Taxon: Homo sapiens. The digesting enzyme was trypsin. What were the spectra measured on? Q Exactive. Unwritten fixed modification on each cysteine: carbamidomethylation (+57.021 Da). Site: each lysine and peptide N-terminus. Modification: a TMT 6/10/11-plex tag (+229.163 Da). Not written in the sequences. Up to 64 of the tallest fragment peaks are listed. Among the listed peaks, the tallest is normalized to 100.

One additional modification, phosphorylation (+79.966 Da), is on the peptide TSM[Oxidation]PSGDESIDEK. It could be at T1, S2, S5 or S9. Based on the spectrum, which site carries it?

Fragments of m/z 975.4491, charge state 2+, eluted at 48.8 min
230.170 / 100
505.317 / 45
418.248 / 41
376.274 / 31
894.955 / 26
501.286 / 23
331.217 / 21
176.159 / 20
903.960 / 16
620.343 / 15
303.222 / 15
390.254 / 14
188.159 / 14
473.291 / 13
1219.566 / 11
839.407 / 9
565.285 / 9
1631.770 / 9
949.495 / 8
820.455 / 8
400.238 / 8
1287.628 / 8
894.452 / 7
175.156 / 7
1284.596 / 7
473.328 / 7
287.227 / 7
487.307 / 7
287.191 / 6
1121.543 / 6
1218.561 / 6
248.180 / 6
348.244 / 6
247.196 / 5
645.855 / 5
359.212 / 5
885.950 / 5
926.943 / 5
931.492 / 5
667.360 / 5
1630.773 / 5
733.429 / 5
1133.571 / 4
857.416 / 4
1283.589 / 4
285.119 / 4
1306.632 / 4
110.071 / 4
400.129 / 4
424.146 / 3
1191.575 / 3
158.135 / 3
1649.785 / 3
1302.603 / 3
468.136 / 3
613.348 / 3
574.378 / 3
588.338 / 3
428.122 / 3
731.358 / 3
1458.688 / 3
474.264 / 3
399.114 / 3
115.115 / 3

A fit to b2 at 418.248 and b3 at 565.285 is obtained with S5 and not with S2. ion(s): b1 at 331.217, b2 at 418.248 and b3 at 565.285 | fits: S5 | does not fit: T1. A modification at S5 accounts for y5 at 820.455, y6 at 949.495 and y8 at 1121.543, whereas one at S9 does not. The modification is assigned to S5: TSM[Oxidation]PS[Phospho]GDESIDEK.

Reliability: 99%
Explained peaks: 230.17 tag ion, 303.22 a1, 331.22 b1, 376.27 y1, 390.25 a2, 400.24 b2-H2O, 418.25 b2, 487.31 y2-H2O, 501.29 b3-CH4SO, 505.32 y2, 565.29 b3, 620.34 y3, 731.36 b5-H3PO4, 733.43 y4, 820.46 y5, 931.49 y6-H2O, 949.50 y6, 1121.54 y8, 1287.63 y10-H3PO4